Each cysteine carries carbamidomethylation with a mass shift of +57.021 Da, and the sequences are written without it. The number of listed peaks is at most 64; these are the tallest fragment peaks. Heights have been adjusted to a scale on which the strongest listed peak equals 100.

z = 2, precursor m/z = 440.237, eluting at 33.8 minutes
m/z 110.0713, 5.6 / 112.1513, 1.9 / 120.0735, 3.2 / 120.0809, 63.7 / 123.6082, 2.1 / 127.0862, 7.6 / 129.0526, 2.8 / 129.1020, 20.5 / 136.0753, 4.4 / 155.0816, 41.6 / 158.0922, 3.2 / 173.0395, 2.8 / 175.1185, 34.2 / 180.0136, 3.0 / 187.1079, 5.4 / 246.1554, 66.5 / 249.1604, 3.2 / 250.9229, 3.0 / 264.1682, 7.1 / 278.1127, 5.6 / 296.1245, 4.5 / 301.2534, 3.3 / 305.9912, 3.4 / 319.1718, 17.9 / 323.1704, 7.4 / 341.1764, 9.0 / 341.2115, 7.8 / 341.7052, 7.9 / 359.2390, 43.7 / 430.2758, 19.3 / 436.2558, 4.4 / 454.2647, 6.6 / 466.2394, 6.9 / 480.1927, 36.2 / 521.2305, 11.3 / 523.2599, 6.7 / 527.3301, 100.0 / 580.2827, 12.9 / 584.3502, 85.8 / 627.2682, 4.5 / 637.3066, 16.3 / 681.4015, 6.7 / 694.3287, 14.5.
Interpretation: [Gln->pyro-Glu]-QSPGPALAR 0.99
PTMs: cyclisation to pyroglutamate on the N-terminus | Source protein: Forkhead box protein K1 (FOXK1, P85037) | Protein positions: 100-108 | Species: Homo sapiens | Measured neutral mass: 878.459 Da | Order not shown by the fragments: Q1-S2
Peak annotations: 527.3301 -> y5; 584.3502 -> y6; 246.1554 -> y2; 359.2390 -> y3; 155.0816 -> internal-PG; 175.1185 -> y1; 430.2758 -> y4; 521.2305 -> b6; 127.0862 -> internal-PG-CO; 323.1704 -> internal-PGPA; 264.1682 -> y5 2+; 681.4015 -> y7; 278.1127 -> b3-H2O; 296.1245 -> b3; 436.2558 -> internal-PGPAL; 158.0922 -> y1-NH3

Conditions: The specimen is from Homo sapiens. The peptides come from proteins digested with trypsin. Fragmented using HCD.